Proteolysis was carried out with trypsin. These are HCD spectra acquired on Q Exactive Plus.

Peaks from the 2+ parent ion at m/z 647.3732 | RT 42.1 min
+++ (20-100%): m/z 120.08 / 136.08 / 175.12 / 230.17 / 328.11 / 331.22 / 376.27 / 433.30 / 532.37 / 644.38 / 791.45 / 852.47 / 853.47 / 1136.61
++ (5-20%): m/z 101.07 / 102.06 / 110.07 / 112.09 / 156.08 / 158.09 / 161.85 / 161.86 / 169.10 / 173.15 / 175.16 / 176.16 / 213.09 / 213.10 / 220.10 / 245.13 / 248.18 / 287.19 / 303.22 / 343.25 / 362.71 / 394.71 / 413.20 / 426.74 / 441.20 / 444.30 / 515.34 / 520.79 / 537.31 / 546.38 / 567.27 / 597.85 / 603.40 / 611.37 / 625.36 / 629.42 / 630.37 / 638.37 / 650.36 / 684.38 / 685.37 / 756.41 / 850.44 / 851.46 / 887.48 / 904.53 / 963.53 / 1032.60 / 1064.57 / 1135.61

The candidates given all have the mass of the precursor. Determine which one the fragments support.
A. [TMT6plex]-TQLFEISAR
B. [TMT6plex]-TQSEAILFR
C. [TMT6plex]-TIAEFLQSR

C, sequence [TMT6plex]-TIAEFLQSR. Match counts for b and y ions: 3 for A, 3 for B and 11 for C.

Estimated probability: 99%
Fragment matches:
- 230.17: whole tag
- 175.12: y1
- 120.08: immonium F
- 331.22: b1
- 791.45: b5
- 644.38: b4
- 638.37: precursor-18(2+)
- 245.13: y2-17
- 650.36: y5
- 904.53: b6
- 850.44: y7
- 158.09: y1-17
- 963.53: y8
- 444.30: b2
- 101.07: immonium Q
- 303.22: a1
- 515.34: b3
- 1032.60: b7
- 102.06: immonium E
- 112.09: immonium R-17